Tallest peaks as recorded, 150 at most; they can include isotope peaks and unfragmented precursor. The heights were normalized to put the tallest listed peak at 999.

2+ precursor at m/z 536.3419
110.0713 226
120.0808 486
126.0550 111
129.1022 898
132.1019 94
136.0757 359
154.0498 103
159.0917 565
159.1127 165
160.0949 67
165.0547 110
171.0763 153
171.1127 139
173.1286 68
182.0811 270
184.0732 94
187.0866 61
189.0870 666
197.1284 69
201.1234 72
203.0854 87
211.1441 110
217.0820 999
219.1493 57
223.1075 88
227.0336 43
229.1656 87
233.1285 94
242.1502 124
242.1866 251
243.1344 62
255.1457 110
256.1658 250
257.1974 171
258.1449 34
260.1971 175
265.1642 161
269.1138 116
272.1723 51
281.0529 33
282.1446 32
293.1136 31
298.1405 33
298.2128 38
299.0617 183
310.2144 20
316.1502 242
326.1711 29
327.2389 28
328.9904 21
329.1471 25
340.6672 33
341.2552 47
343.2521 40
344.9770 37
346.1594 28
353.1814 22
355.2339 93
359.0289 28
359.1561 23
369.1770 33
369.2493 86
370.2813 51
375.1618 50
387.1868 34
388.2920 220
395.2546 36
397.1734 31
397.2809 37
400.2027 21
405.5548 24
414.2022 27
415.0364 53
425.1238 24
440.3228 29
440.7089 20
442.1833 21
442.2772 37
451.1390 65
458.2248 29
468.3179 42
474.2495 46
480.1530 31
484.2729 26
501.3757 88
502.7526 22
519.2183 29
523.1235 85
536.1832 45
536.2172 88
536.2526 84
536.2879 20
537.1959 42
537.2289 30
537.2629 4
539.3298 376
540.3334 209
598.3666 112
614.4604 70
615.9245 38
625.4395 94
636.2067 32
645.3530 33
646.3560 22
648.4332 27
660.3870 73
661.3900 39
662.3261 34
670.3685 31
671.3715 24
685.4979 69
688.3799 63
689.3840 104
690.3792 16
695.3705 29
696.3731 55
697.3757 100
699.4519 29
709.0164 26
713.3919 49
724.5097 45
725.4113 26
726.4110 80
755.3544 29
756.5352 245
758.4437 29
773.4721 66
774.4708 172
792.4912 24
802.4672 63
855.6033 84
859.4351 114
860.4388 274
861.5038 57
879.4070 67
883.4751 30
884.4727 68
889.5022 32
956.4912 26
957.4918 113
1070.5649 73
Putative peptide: SEVAALLKKI (0.99)
Modifications: none | Elemental formula: C49H90N12O14 | Theoretical neutral mass: 1070.6699 Da | Precursor error: -0.7 ppm | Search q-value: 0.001 | Residues the ladder does not order: S1-E2
Labelled peaks: y1 (132.1019), a2 (189.0870), b2 (217.0820), VAA internal (242.1502), y2-18 (242.1866), AAL internal (256.1658), y2 (260.1971), b3-18 (298.1405), ALL internal (298.2128), b3 (316.1502), y6^2+ (343.2521), VAAL internal (355.2339), b4-18 (369.1770), AALL internal (369.2493), y3-18 (370.2813), b4 (387.1868), y3 (388.2920), b5 (458.2248), y4 (501.3757), y5 (614.4604), y6 (685.4979), y7 (756.5352), y8 (855.6033)

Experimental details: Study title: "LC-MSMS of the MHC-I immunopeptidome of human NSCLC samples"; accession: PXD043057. Taxon: Homo sapiens. Conditions of this sample: material: lung tumor tissue; clinical group: non-small cell lung carcinoma; extract: MHC class I immunoprecipitation (W6/32), eluted peptides. Sample preparation did not include digestion with a protease. Acquisition instrument: orbitrap.